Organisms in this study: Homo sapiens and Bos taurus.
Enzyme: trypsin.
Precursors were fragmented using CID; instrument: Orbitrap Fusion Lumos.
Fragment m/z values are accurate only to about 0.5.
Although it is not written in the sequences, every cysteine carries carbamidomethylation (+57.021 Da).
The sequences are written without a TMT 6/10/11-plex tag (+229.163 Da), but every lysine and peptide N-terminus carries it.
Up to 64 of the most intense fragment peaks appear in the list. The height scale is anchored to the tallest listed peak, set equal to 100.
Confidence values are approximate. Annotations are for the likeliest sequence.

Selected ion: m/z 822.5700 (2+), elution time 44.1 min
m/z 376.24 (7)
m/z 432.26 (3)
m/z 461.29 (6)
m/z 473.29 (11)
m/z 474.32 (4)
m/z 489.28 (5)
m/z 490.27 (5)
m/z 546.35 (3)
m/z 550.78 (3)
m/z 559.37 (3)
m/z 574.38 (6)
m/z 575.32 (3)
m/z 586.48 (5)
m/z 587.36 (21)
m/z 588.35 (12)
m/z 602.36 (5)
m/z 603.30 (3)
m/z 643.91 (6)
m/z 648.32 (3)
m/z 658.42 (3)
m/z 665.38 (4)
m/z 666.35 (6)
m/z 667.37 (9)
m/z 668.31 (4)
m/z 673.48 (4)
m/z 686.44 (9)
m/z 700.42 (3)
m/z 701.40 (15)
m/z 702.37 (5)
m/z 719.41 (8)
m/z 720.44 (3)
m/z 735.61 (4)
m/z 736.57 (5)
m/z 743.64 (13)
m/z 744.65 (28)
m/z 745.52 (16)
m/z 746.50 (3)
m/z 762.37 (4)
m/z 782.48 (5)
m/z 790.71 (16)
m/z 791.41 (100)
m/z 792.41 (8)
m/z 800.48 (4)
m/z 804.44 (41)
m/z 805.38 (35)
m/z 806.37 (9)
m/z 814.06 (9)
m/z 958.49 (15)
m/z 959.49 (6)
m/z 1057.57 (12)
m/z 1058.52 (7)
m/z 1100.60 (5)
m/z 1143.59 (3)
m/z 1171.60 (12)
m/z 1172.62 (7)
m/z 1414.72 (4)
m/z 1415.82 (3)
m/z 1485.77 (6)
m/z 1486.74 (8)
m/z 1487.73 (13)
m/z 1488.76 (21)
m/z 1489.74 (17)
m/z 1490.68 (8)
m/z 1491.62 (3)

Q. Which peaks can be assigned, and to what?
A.
376.24 y1
473.29 y2
958.49 y5
1057.57 y6
587.36 b1
686.44 b2
743.64 b3
1100.60 b4
1171.60 b5
559.37 a1
658.42 a2
474.32 y2 13C
959.49 y5 13C
1058.52 y6 13C
1172.62 b5 13C

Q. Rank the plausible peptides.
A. {"KVGKAPK": "secure"}

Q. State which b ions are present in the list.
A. b1, b2, b3, b4 and b5.

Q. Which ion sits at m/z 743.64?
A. Ion: b3. m/z: 743.64. Corresponds to the first 3 residues (KVG), charge 1+.

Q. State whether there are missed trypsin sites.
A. The enzyme failed to cut after K1 and K4, giving a count of 2.